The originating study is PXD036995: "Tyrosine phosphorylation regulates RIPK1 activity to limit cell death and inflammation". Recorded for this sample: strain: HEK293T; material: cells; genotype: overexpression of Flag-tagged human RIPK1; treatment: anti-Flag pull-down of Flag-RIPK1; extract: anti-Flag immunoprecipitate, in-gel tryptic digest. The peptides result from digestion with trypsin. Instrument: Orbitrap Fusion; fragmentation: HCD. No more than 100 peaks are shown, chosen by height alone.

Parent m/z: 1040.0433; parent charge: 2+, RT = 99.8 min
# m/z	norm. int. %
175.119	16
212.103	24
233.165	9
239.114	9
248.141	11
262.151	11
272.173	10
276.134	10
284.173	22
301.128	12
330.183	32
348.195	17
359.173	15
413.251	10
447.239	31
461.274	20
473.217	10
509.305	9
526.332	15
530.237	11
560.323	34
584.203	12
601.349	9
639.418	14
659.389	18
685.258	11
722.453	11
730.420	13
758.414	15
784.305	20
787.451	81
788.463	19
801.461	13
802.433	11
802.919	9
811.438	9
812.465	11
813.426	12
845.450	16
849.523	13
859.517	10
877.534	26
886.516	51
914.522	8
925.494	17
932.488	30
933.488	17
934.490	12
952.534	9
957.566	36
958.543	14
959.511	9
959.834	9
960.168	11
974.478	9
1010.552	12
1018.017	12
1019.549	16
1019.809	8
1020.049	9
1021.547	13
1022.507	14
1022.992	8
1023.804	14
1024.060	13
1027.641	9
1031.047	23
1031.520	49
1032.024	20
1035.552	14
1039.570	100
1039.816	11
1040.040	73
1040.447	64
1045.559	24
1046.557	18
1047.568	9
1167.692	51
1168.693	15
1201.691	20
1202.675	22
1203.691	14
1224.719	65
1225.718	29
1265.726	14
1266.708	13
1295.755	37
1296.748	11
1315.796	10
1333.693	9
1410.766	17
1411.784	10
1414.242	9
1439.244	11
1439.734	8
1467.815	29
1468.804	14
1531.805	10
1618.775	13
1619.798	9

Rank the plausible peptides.
VTFLC[Trioxidation]GDAGPLAVGAVIYHK
ID confidence: 90%

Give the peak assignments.
284.17 = y2; 447.24 = y3; 560.32 = y4; 659.39 = y5; 730.42 = y6; 787.45 = y7; 886.52 = y8; 957.57 = y9; 1167.69 = y11; 1224.72 = y12; 1295.76 = y13; 1410.77 = y14; 1467.82 = y15; 1618.78 = y16; 348.20 = b3; 461.27 = b4; 784.31 = b7; 330.18 = b3-H2O; 1031.05 = parent-H2O 2+; 1031.52 = parent-NH3 2+; 1040.04 = parent 2+; 301.13 = int(YH); 1032.02 = parent-NH3 2+ isotope; 1168.69 = y11 isotope; 1225.72 = y12 isotope; 1296.75 = y13 isotope

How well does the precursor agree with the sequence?
The theoretical value, m/z 1040.0326, yields a relative error of +10.3 ppm.